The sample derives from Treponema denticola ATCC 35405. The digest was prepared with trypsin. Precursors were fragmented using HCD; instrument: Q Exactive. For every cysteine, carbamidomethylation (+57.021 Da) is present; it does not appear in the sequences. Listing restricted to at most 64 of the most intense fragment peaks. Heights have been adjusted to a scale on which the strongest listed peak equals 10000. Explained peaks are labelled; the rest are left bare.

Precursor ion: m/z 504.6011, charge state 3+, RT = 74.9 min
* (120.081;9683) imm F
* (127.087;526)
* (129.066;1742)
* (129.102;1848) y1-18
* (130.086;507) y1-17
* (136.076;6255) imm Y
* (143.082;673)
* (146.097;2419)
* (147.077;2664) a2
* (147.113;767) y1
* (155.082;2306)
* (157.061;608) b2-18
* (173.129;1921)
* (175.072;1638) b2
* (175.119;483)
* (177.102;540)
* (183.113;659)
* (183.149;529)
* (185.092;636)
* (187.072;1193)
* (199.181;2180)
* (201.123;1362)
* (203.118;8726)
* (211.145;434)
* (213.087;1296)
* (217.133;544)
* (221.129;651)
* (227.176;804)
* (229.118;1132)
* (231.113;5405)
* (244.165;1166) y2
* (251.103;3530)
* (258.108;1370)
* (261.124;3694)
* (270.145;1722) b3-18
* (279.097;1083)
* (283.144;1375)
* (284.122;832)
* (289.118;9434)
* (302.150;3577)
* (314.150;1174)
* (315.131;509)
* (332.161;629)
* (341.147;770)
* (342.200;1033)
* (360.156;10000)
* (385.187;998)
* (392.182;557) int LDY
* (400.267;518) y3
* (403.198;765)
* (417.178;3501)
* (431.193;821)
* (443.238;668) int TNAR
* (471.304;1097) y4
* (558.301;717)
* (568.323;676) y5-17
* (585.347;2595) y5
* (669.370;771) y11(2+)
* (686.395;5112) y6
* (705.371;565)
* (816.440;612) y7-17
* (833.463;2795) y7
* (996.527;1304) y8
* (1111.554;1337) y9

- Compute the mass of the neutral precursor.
  1510.781 Da = 3 × (m/z − 1.00728).

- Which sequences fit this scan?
  1. SSLLDYFTNARPK, confident

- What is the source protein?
  GTPase Obg (obg, Q73LW4), residues 175 to 187.